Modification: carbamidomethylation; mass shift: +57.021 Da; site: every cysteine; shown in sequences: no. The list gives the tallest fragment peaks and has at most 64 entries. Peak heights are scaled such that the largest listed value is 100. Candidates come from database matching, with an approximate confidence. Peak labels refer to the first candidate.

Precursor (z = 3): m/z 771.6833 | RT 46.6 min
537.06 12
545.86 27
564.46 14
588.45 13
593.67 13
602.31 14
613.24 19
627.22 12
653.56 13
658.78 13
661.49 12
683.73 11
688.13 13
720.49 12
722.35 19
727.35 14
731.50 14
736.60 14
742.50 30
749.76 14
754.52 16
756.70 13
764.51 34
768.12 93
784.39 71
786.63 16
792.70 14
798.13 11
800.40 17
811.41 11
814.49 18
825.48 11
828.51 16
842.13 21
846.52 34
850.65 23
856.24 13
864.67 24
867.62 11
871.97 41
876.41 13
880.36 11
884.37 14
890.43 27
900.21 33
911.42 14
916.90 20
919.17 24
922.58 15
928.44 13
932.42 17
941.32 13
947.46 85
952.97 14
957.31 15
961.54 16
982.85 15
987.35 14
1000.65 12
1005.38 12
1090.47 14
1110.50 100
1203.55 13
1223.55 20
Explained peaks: 727.35 [y(6)], 784.39 [y(7) +G], 947.46 [y(8) +Y], 1110.50 [y(9) +Y], 1223.55 [y(10) +I], 1090.47 [b(9)], 545.86 [b(9)^2+], 1203.55 [b(10) +I], 602.31 [b(10)^2+], 683.73 [b(11)^2+ +Y], 932.42 [b(15)^2+]
Top candidate: NKCKDNSNEIYYGYNGAFR - 0.90
Calculated monoisotopic mass: 2312.0280 Da; Bond coverage: 6 of 18; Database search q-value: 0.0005; Neutral mass: 2312.028 Da; Residues the ladder does not order: N1-E9, Y14-N15, G16-R19

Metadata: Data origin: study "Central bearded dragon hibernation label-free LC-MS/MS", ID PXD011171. Sample source (organism): Pogona vitticeps. The digesting enzyme was trypsin. Instrument | Orbitrap Fusion Lumos. The fragment scans are low resolution (about ±0.5 m/z).